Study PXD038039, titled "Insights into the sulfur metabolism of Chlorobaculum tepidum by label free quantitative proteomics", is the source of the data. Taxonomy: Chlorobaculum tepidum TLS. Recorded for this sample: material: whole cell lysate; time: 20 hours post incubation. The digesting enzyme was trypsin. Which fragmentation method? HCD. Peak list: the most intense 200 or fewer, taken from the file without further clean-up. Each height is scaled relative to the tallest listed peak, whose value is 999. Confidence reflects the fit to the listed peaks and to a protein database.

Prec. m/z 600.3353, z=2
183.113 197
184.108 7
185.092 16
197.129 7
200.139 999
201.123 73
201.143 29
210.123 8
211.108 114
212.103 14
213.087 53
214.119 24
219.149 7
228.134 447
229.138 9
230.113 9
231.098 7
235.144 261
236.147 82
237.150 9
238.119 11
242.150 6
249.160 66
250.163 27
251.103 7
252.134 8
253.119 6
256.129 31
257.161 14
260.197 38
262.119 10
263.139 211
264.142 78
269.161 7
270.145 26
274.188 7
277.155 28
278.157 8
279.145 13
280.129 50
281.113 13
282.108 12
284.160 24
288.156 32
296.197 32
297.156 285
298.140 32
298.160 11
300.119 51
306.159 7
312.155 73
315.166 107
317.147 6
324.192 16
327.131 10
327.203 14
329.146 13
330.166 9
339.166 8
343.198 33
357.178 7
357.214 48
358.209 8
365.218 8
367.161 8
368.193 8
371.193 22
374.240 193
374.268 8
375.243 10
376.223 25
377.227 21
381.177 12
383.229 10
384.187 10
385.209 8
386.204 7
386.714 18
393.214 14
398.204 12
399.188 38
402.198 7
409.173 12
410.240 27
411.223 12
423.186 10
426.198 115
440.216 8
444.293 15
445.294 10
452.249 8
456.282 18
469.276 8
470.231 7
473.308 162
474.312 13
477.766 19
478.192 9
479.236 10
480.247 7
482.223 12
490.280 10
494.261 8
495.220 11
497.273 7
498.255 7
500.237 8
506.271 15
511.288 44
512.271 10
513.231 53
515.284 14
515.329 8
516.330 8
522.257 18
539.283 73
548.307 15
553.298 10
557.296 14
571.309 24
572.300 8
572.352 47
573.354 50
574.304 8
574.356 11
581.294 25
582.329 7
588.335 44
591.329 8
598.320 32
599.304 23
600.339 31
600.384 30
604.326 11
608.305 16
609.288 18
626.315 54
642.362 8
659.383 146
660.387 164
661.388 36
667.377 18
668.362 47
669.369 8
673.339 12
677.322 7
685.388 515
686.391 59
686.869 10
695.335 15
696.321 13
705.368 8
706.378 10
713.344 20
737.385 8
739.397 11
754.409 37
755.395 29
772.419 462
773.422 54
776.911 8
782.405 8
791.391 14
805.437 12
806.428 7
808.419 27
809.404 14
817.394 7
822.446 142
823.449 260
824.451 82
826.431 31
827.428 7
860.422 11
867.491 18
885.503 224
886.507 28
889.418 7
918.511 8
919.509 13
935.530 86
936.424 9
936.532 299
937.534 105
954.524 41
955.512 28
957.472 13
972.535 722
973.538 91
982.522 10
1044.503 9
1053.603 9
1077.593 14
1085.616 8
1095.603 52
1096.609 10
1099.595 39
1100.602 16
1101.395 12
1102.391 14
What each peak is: 183.113 -> internal-LS-H2O, 185.092 -> internal-SP, 200.139 -> a2, 201.123 -> internal-LS, 201.143 -> a2 iso1, 210.123 -> b2-H2O, 211.108 -> b2-NH3, 213.087 -> internal-PD, 214.119 -> internal-VN, 228.134 -> b2, 229.138 -> b2 iso1, 260.197 -> y2, 270.145 -> internal-SLS-H2O, 282.108 -> internal-SPD-H2O, 288.156 -> internal-SLS, 297.156 -> b3-H2O, 298.140 -> b3-NH3, 298.160 -> b3-H2O iso1, 300.119 -> internal-SPD, 312.155 -> internal-PDV, 315.166 -> b3, 327.203 -> internal-VNL, 329.146 -> internal-DVN, 343.198 -> y6^2, 357.214 -> y3-NH3, 374.240 -> y3, 375.243 -> y3 iso1, 385.209 -> internal-SLSP, 386.714 -> y7^2, 399.188 -> internal-SPDV, 410.240 -> b4-H2O, 411.223 -> b4-NH3, 426.198 -> internal-PDVN, 456.282 -> y4-NH3, 473.308 -> y4, 474.312 -> y4 iso1, 477.766 -> y9-H2O^2, 497.273 -> b5-H2O, 498.255 -> b5-NH3, 515.284 -> b5, 571.309 -> y5-NH3, 588.335 -> y5, 591.329 -> precursor-H2O^2, 600.339 -> precursor^2, 667.377 -> y6-H2O, 668.362 -> y6-NH3, 669.369 -> y6-NH3 iso1, 685.388 -> y6, 686.391 -> y6 iso1, 754.409 -> y7-H2O, 755.395 -> y7-NH3, 772.419 -> y7, 773.422 -> y7 iso1, 808.419 -> b8-H2O, 809.404 -> b8-NH3, 826.431 -> b8, 827.428 -> b8 iso1, 867.491 -> y8-H2O, 885.503 -> y8, 886.507 -> y8 iso1, 954.524 -> y9-H2O, 955.512 -> y9-NH3, 972.535 -> y9, 973.538 -> y9 iso1, 1085.616 -> y10
Ranked matches:
  NLSLSPDVNLK - secure
PTMs: none
Calculated mass: 1198.6558 Da
Share of listed intensity explained: 61%
Backbone bonds with an ion: 9 of 10
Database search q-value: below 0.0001
Protein: ATP-dependent zinc metalloprotease FtsH (ftsH-1, Q8KG41)
Protein's organism: Chlorobaculum tepidum
Apparently also in the isolation window: VYLYSGAGLVR/2 at m/z 599.34, with 263.139 -> b2, 274.188 -> y2, 376.223 -> b3, 444.293 -> y4, 515.329 -> y5, 539.283 -> b4, 572.352 -> y6, 626.315 -> b5, 659.383 -> y7, 822.446 -> y8, 935.530 -> y9